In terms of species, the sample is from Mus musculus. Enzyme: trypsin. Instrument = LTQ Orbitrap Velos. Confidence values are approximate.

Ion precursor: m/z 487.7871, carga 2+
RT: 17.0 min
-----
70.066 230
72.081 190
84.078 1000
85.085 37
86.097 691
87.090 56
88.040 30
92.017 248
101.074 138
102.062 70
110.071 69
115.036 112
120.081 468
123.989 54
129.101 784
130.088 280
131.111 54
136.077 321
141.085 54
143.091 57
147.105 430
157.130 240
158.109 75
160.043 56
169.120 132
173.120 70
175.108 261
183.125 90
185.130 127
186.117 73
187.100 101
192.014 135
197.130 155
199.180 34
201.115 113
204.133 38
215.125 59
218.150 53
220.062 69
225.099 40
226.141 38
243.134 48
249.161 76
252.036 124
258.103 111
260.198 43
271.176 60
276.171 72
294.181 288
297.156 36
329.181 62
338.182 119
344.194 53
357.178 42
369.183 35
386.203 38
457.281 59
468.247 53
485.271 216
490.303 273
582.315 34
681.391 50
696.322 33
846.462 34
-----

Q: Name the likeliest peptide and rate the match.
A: KGEAVPVFK
How sure: high, 99%

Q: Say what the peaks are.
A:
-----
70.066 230 [Imm-P]
72.081 190 [Imm-V]
84.078 1000 [?]
85.085 37 [?]
86.097 691 [?]
87.090 56 [?]
88.040 30 [?]
92.017 248 [?]
101.074 138 [?]
102.062 70 [?]
110.071 69 [?]
115.036 112 [?]
120.081 468 [Imm-F]
123.989 54 [?]
129.101 784 [y1-H2O]
130.088 280 [y1-NH3]
131.111 54 [?]
136.077 321 [?]
141.085 54 [?]
143.091 57 [?]
147.105 430 [?]
157.130 240 [?]
158.109 75 [?]
160.043 56 [?]
169.120 132 [?]
173.120 70 [?]
175.108 261 [?]
183.125 90 [?]
185.130 127 [?]
186.117 73 [?]
187.100 101 [?]
192.014 135 [?]
197.130 155 [?]
199.180 34 [?]
201.115 113 [?]
204.133 38 [?]
215.125 59 [?]
218.150 53 [?]
220.062 69 [?]
225.099 40 [?]
226.141 38 [?]
243.134 48 [?]
249.161 76 [?]
252.036 124 [?]
258.103 111 [?]
260.198 43 [?]
271.176 60 [?]
276.171 72 [y2-H2O]
294.181 288 [y2]
297.156 36 [b3-H2O]
329.181 62 [?]
338.182 119 [?]
344.194 53 [internal-PVF]
357.178 42 [internal-GEAV]
369.183 35 [b4-NH3]
386.203 38 [b4]
457.281 59 [?]
468.247 53 [b5-NH3]
485.271 216 [b5]
490.303 273 [y4]
582.315 34 [b6]
681.391 50 [b7]
696.322 33 [?]
846.462 34 [y8]
-----

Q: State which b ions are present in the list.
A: b4, b5, b6 and b7.